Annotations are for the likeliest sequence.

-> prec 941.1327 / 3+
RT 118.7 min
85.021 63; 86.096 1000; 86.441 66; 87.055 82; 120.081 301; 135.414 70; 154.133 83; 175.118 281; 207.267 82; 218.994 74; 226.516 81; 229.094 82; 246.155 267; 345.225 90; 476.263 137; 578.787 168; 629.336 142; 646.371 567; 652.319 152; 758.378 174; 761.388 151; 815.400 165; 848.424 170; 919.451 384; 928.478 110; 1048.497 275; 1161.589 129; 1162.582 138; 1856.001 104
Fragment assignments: 175.12 (y1), 246.16 (y2), 345.23 (y3), 476.26 (y4), 646.37 (y6), 761.39 (y7), 848.42 (y8), 919.45 (y9), 1048.50 (y10), 1161.59 (y11), 629.34 (b4), 758.38 (b5), 815.40 (b6), 928.48 (b7), 229.09 (NN internal), 86.10 (Imm-L/I), 87.06 (Imm-N), 120.08 (Imm-F)
Putative IDs:
#1 (+144.10)-IENQEGLNNFDEILEASDGIMVAR [0.99]
Modified residues: an iTRAQ 4-plex tag on the N-terminus | Chemical formula: C117[13C]3H193N32[15N]O43S | Precursor error: +1.5 ppm | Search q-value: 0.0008 | Neutral mass: 2820.376 Da

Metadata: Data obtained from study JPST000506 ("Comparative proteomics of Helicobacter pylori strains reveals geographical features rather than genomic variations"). The sample: organism: Helicobacter pylori. Cleaved with trypsin.